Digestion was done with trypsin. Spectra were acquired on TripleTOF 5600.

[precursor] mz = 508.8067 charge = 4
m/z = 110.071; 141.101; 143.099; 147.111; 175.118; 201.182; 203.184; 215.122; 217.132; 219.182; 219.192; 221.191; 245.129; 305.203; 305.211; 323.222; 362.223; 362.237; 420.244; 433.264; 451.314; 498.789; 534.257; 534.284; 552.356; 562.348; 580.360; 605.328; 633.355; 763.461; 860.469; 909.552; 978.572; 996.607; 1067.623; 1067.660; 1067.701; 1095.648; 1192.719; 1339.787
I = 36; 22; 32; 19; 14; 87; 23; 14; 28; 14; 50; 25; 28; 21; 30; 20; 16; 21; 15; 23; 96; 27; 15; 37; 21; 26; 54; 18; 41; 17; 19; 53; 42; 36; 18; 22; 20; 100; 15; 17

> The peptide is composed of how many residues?
Residue count: 10.

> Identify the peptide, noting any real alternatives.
{"[iTRAQ8plex]-GK[iTRAQ8plex]DSVPFLEK[iTRAQ8plex]": "99%"}

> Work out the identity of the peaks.
| m/z | ion |
|---|---|
| 305.21 | cleaved tag |
| 362.24 | b1 |
| 451.31 | y1 |
| 562.35 | y2-H2O |
| 580.36 | y2 |
| 909.55 | b3 |
| 978.57 | b4-H2O |
| 996.61 | b4 |
| 1095.65 | b5 |
| 1192.72 | b6 |
| 1339.79 | b7 |

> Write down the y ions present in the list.
y1 and y2.

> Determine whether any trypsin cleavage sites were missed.
Missed cleavage count: 1; located after K2.